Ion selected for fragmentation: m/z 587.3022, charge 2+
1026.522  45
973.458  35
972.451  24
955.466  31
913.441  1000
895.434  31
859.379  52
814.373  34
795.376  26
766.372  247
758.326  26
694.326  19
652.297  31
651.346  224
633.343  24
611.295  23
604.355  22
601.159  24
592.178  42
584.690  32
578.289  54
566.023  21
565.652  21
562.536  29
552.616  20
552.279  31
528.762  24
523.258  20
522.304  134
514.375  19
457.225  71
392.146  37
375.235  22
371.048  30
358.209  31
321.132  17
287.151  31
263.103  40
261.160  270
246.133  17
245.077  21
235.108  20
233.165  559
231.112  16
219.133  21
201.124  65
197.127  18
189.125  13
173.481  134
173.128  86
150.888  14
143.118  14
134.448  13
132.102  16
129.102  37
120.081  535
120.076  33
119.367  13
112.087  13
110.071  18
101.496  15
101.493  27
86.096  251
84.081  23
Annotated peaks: 86.096 = imm L/I | 112.087 = imm R-NH3 | 120.081 = imm F | 201.124 = y2-H2O | 219.133 = y2 | 233.165 = a2 | 235.108 = internal FD-CO | 245.077 = internal DE | 261.160 = b2 | 263.103 = internal FD | 358.209 = y3-NH3 | 375.235 = y3 | 392.146 = internal FDE | 457.225 = y7^2 | 522.304 = y4 | 523.258 = b4 | 528.762 = b8^2 | 578.289 = precursor-H2O^2 | 651.346 = y5 | 652.297 = b5 | 766.372 = y6 | 895.434 = y7-H2O | 913.441 = y7 | 955.466 = b7 | 1026.522 = y8
Top hit: FIFDEFRTV
Match confidence: confident
Modifications: none; Theoretical neutral mass: 1172.5866 Da; Precursor error: +2.8 ppm; Cleavages seen: 8 of 8; Protein's organism: Homo sapiens; Measured neutral mass: 1172.590 Da; Residues whose order the peaks leave open: none

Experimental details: Species sampled: Homo sapiens. Conditions of this sample: run type: fraction series; strain: SK-N-MC expressing HLA-A*02:01; material: cells; health: Ewing sarcoma; treatment: interferon gamma; dose: 100 IU/mL; time: 24 h; extract: HLA class I peptides (bb7.2 immunoprecipitation); fraction: 2. Data were acquired on peptides that had not been treated with a protease. Instrument: Orbitrap Fusion (fragmentation by HCD).